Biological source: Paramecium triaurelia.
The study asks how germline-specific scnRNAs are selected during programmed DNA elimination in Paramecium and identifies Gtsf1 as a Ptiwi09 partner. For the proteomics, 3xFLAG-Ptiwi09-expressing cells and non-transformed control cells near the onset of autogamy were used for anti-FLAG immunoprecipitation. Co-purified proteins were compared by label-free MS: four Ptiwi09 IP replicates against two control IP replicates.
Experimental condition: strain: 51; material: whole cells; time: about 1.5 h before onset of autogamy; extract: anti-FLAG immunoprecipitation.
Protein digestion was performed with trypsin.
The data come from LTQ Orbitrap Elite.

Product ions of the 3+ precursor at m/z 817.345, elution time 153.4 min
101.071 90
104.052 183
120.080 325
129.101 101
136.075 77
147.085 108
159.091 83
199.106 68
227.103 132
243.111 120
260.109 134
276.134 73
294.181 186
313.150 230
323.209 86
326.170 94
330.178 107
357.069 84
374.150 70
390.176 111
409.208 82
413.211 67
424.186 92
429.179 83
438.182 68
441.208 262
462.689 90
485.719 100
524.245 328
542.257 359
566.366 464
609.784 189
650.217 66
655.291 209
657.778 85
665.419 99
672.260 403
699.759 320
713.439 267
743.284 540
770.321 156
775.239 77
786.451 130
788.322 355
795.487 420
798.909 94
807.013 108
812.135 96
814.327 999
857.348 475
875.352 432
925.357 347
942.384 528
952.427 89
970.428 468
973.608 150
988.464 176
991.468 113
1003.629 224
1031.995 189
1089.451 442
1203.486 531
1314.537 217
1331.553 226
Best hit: (+26.02)-TGQQTMDSLMQNFQAAC(+45.99)NDFK (confidence 0.85)
Modifications: an acetaldehyde adduct on the N-terminus and methylthio (MMTS) blocking on C17
Intensity explained: 63%
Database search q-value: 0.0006
Marked peaks:
y2 294.181
y3 409.208
y6 743.284
y7 814.327
y8 942.384
y9 1089.451
y10 1203.486
y11 1331.553
b3 313.150
b4 441.208
b5 542.257
b7 788.322
b8 875.352
y1-H2O 129.101
y8-NH3 925.357
y8-H2O++ 462.689
y11-NH3 1314.537
b4-NH3 424.186
b5-H2O 524.245
b6-H2O 655.291
b7-H2O 770.321
b8-H2O 857.348
b9-H2O 970.428
a4 413.211
int. FQ 276.134
int. MQN 374.150
int. QNF 390.176
imm(Q) 101.071
imm(M) 104.052
imm(F) 120.080